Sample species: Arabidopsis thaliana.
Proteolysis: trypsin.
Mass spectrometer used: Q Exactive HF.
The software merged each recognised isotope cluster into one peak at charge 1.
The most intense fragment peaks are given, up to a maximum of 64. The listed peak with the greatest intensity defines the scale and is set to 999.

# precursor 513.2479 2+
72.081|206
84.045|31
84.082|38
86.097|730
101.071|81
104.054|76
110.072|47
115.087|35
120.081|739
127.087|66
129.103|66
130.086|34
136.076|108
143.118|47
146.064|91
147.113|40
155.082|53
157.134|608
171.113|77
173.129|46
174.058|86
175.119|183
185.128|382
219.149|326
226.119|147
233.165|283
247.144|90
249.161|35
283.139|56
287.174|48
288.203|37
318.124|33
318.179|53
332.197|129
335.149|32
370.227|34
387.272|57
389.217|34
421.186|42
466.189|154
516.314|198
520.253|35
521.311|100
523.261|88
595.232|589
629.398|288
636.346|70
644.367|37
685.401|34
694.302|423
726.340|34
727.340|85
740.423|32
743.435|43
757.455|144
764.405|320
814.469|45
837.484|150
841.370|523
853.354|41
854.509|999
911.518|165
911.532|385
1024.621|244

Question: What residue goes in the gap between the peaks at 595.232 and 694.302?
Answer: A difference of 99.070 is observed; it matches valine (V), residue mass 99.068.

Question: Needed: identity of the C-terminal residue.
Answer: R, arginine.

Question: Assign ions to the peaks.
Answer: 175.12 y1 | 335.15 y2 | 466.19 y3 | 595.23 y4 | 694.30 y5 | 841.37 y6 | 421.19 y6++ | 185.13 b2 | 332.20 b3 | 318.12 y2-NH3 | 157.13 a2 | 219.15 FV-CO internal | 247.14 FV internal | 72.08 imm. V | 84.05 imm. E-H2O | 86.10 imm. L/I | 104.05 imm. M | 120.08 imm. F

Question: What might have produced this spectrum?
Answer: ALFVEMC(cam)R
Assignment confidence: 99%
Could also be: -

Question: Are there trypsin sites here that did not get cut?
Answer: None.

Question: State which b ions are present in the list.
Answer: b2 and b3.